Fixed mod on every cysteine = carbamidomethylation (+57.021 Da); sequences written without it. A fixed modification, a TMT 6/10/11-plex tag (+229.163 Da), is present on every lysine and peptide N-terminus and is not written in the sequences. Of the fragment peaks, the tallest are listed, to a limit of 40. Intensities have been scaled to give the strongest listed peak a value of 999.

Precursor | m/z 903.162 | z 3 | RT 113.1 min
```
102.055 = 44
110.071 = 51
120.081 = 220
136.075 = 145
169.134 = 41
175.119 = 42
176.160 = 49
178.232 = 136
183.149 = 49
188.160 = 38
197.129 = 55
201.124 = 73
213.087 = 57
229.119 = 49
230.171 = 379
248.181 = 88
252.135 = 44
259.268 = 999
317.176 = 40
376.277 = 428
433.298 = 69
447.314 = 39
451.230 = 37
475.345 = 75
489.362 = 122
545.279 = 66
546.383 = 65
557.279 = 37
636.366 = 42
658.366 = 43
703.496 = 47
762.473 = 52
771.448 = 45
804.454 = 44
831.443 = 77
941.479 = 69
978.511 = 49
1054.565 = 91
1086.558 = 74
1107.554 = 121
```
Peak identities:
| m/z | ion |
|---|---|
| 102.06 | immonium E |
| 120.08 | immonium F |
| 230.17 | whole tag |
| 376.28 | y1 |
| 433.30 | y2 |
| 546.38 | y3 |
| 831.44 | b7 |
| 978.51 | b8 |
| 1107.55 | b9 |
Leading candidate: GLDSGTAFEILSIDIADVDIGK
Estimated confidence: 90%
Modifications: only the fixed ones; Chemical formula: C115[13C]8H201N25[15N]2O40; Calculated mass: 2706.4733 Da; Explained intensity: 34%

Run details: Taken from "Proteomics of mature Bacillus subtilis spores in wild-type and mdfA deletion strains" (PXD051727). The sample under study is from Bacillus subtilis PY79. Recorded for this sample: strain: PY79; material: mature spores; extract: high pH reversed-phase peptide fraction; fraction: 4. The peptides come from proteins digested with trypsin. The mass spectrometer used for acquisition was Orbitrap Fusion.